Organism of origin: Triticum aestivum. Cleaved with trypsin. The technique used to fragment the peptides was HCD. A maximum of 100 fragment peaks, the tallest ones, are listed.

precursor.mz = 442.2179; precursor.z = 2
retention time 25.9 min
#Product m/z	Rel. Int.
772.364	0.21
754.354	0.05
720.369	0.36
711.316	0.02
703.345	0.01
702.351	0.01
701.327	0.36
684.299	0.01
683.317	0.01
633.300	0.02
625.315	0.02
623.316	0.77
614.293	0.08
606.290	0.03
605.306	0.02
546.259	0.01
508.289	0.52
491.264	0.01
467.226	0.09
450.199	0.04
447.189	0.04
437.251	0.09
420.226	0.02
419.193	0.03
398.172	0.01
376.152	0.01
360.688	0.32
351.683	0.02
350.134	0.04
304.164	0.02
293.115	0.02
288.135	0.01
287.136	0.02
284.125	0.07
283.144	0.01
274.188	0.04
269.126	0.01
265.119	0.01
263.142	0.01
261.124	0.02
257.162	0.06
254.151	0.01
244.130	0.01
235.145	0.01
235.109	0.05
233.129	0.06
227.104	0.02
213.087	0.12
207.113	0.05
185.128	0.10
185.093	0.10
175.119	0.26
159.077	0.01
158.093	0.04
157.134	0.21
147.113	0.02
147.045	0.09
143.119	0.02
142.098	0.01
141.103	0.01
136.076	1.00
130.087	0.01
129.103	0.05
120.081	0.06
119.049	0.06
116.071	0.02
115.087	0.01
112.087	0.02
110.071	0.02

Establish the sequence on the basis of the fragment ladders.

The uncharged mass of the precursor at m/z 442.2179 (2+) is 882.421 Da.

The y series goes from the C-terminus, and its starting value is water plus a proton (19.018):
y1 175.119: +156.101 = R
y2 274.188: +99.069 = V
y3 437.251: +163.063 = Y
y4 508.289: +71.038 = A
y5 623.316: +115.027 = D
y6 720.369: +97.053 = P
Gap between the last y ion and the whole peptide (MH+): 163.06 = Y

b series, N-terminal end first, starting from the mass of a proton (1.007):
b2 261.124: +260.117 = a gap that could be L/I + M(+15.99), or P + Y
b3 376.152: +115.028 = D
b4 447.189: +71.037 = A
From the final b ion to the whole peptide (MH+ minus water): 418.23 = a gap, not read here

Peptide matched to the spectrum: YPDAYVR, computed mass 882.424 Da.

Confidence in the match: 99%
What each peak is: 112.087: imm. R-NH3, 136.076: imm. Y, 158.093: y1-NH3, 175.119: y1, 185.093: int. PD-CO, 207.113: int. AY-CO, 213.087: int. PD, 233.129: a2, 235.109: int. AY, 235.145: int. YV-CO, 257.162: y2-NH3, 261.124: b2, 263.142: int. YV, 274.188: y2, 284.125: int. PDA, 350.134: int. DAY, 351.683: y6-H2O 2+, 360.688: y6 2+, 376.152: b3, 419.193: a4, 420.226: y3-NH3, 437.251: y3, 447.189: b4, 491.264: y4-NH3, 508.289: y4, 546.259: int. PDAYV, 605.306: y5-H2O, 606.290: y5-NH3, 623.316: y5, 703.345: y6-NH3, 720.369: y6